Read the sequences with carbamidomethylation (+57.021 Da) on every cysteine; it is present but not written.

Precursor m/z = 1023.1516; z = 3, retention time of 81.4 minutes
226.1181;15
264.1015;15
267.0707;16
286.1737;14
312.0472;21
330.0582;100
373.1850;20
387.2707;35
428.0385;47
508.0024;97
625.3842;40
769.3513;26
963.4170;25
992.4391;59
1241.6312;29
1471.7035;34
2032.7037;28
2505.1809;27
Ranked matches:
#1 RTDGSPTYNFCVVVDDWDMAITHVIR, 0.60
#2 another sequence or form, 0.40
Measured neutral mass: 3066.433 Da
Explained peaks:
387.2707,y3
625.3842,y5
1241.6312,y10
1471.7035,y12
373.1850,b3
992.4391,b9
286.1737,int AIT

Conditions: The protease here was trypsin.